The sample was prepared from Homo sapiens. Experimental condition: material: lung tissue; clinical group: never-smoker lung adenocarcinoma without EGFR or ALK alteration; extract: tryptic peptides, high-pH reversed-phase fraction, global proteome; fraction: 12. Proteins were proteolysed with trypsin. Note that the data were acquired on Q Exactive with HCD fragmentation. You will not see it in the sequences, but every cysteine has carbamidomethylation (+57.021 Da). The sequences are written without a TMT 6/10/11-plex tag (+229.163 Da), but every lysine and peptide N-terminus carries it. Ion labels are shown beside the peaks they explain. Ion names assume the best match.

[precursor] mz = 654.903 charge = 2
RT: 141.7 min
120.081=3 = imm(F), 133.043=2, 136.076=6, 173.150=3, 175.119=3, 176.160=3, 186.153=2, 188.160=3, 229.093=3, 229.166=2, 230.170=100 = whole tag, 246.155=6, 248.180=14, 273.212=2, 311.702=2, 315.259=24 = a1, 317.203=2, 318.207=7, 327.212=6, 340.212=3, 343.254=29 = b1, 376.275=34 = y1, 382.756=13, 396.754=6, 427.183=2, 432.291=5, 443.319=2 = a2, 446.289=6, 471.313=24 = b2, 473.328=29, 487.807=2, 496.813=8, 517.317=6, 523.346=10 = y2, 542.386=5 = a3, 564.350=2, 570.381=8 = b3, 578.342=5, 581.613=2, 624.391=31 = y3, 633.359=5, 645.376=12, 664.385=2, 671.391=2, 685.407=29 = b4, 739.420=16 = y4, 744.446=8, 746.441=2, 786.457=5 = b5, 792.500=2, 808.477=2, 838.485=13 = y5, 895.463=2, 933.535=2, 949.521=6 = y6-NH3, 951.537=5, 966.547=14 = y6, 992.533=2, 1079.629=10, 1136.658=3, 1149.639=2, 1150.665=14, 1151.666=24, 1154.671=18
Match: IQVDTFK, probability 0.99
Formula: C55[13C]8H103N11[15N]2O16
Backbone bonds with an ion: 6 of 6
Protein: Upstream-binding protein 1 (UBP1, Q9NZI7)
Species: Homo sapiens
Stretches of unproven order: none